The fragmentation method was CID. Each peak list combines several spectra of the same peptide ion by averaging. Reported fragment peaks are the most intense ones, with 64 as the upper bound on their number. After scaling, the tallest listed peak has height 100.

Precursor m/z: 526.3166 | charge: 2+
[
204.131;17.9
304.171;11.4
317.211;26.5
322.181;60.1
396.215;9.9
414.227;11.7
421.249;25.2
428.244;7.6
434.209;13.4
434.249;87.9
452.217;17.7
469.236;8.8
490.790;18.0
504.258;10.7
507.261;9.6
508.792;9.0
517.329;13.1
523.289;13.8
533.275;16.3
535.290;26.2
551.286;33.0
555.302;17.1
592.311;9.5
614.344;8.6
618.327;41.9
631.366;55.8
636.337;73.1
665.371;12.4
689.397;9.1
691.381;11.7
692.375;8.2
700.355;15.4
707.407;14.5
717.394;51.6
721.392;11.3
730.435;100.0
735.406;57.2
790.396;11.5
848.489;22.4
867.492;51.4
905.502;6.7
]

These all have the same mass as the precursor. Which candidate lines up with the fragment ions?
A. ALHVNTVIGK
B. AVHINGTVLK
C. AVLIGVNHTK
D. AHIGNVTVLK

Result: A, ALHVNTVIGK. Matching b and y ions: 15 for A, 7 for B, 2 for C and 5 for D.

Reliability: 0.99
Ions assigned: 730.435 = y(7) | 434.249 = y(8)++ | 636.337 = b(6) | 322.181 = b(3) | 735.406 = b(7) | 631.366 = y(6) | 717.394 = b(7)-H2O | 867.492 = y(8) | 618.327 = b(6)-H2O | 317.211 = y(3) | 535.290 = b(5) | 421.249 = b(4) | 848.489 = b(8) | 490.790 = y(9)++ | 204.131 = y(2) | 452.217 = internal HVNT | 707.407 = a(7) | 517.329 = y(5) | 414.227 = internal VNTV | 304.171 = b(3)-H2O | 614.344 = y(6)-NH3 | 428.244 = internal NTVI | 905.502 = b(9)